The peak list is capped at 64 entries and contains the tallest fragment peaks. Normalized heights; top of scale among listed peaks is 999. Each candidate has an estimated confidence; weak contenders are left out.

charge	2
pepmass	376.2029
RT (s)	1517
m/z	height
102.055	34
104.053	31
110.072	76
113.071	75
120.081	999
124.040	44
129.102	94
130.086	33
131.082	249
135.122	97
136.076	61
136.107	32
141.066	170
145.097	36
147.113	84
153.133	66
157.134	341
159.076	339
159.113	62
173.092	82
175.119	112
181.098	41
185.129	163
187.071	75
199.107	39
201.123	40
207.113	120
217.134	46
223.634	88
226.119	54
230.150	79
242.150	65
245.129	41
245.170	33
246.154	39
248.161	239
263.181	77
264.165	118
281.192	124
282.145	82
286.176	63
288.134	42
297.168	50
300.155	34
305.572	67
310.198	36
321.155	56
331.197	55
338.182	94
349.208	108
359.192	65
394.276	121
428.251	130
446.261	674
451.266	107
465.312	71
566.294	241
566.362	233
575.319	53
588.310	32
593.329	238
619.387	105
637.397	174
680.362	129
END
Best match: ASFPTTK [0.99]
Mods: none
Precursor error: +0.1 ppm
Explained intensity: 54%
Cleavages seen: 6 of 6
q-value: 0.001
Peptide ends: one end was not made by the enzyme
Residues whose order the peaks leave open: none
Peak assignments:
| m/z | ion |
|---|---|
| 120.081 | immonium F |
| 446.261 | y4+ |
| 159.076 | b2+ |
| 131.082 | a2+ |
| 248.161 | y2+ |
| 593.329 | y5+ |
| 141.066 | b2-H2O+ |
| 428.251 | y4-H2O+ |
| 680.362 | y6+ |
| 349.208 | y3+ |
| 129.102 | y1-H2O+ |
| 223.634 | y4++ |
| 147.113 | y1+ |
| 282.145 | int. PTT-H2O |
| 230.150 | y2-H2O+ |
| 331.197 | y3-H2O+ |
| 575.319 | y5-H2O+ |
| 297.168 | y5++ |
| 217.134 | int. FP-CO |
| 288.134 | b3-H2O+ |
| 245.129 | int. FP |
| 181.098 | int. PT-H2O |
| 199.107 | int. PT |
| 300.155 | int. PTT |
| 130.086 | y1-NH3+ |

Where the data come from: The sample is from Mus musculus. Experimental condition: treatment: pulsed SILAC heavy lysine diet. Proteins were digested with trypsin. Fragmentation by HCD.